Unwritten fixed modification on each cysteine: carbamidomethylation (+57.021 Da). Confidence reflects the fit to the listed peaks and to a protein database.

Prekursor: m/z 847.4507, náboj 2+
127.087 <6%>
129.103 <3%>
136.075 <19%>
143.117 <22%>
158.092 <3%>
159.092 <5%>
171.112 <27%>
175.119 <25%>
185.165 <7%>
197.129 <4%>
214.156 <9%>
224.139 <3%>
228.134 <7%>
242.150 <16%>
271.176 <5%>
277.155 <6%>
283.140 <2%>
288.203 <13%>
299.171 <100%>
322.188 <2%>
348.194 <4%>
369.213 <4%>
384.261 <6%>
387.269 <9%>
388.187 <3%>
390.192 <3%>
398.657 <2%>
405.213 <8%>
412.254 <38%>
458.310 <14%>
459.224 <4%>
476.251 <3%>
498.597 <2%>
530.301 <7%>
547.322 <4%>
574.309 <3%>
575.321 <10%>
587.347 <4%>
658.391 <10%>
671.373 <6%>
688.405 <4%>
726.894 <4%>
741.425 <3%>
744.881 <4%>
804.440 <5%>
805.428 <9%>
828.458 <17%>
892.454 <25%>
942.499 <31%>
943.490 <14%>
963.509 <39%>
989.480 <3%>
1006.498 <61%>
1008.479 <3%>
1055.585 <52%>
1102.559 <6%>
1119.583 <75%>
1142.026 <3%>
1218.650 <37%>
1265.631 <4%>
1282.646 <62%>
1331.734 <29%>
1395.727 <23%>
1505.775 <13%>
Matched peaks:
* 136.08 = Y immonium
* 143.12 = a2
* 158.09 = y1-NH3
* 171.11 = b2
* 175.12 = y1
* 214.16 = QL-CO internal
* 228.13 = VQ internal
* 242.15 = QL internal
* 271.18 = a3
* 277.16 = LY internal
* 288.20 = y2
* 299.17 = b3
* 384.26 = a4
* 387.27 = y3
* 405.21 = QLY internal
* 412.25 = b4
* 458.31 = y4
* 547.32 = a5
* 575.32 = b5
* 587.35 = y5
* 658.39 = y6
* 671.37 = b6-NH3
* 688.41 = b6
* 741.43 = y7-CH4SO
* 805.43 = y7
* 828.46 = y8-CH4SO
* 892.45 = y8
* 942.50 = y9-CH4SO
* 989.48 = y9-NH3
* 1006.50 = y9
* 1055.59 = y10-CH4SO
* 1102.56 = y10-NH3
* 1119.58 = y10
* 1218.65 = y11-CH4SO
* 1265.63 = y11-NH3
* 1282.65 = y11
* 1331.73 = y12-CH4SO
* 1395.73 = y12
* 1505.78 = y13-H2O
Sequences that fit: {"AVQLYLNSM(+15.99)AEAVIR": "near certain, 99%"}
PTMs: oxidation on M9; Formula: C74H124N20O23S; Theoretical neutral mass: 1692.8869 Da; Explained intensity: 86%; Protein match: Small ribosomal subunit protein uS2 (rpsB, O82850)

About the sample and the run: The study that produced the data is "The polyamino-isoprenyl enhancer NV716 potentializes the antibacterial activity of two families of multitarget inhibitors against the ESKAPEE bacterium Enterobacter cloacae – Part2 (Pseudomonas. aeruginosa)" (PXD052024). The sample is from Pseudomonas aeruginosa BWHPSA046. Conditions of this sample: strain: PAO1; material: total cell lysate; extract: streptavidin enrichment of desthiobiotin-clicked proteins. Proteins were cut into peptides with trypsin. The mass spectrometer used for acquisition was Q Exactive Plus. Charge deconvolution was applied to those fragments whose charge was readable.